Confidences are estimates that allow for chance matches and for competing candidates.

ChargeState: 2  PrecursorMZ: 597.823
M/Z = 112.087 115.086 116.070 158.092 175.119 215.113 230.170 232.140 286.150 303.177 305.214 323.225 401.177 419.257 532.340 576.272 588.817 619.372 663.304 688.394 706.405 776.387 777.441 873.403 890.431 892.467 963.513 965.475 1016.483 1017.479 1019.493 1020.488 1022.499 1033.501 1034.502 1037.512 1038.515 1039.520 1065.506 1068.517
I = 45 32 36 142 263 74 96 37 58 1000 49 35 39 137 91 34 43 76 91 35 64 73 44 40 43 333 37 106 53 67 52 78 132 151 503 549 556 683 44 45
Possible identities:
* (+304.21)-NLSSADAGR: confident
Modified residues: a TMTpro tag on the N-terminus
Monoisotopic mass: 1193.6325 Da
Explained intensity: 46%
Bonds covered: 8 of 8
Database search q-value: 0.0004
Protein: Plakophilin-1 (PKP1, Q13835)
Neutral mass: 1193.631 Da
Residues whose order the peaks leave open: none
Peaks accounted for: 303.177 = y(3), 892.467 = b(6), 175.119 = y(1), 158.092 = y(1)-NH3, 419.257 = b(1), 663.304 = y(7), 532.340 = b(2), 619.372 = b(3), 215.113 = y(2)-NH3, 776.387 = y(8), 706.405 = b(4), 286.150 = y(3)-NH3, 305.214 = tag ion, 112.087 = immonium R-NH3, 777.441 = b(5), 588.817 = parent-H2O++, 401.177 = y(4)-NH3, 232.140 = y(2), 963.513 = b(7), 688.394 = b(4)-H2O, 576.272 = y(6)

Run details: Sample source (organism): Homo sapiens. Peptides were produced with trypsin as the protease. These are HCD spectra acquired on Orbitrap Exploris 480.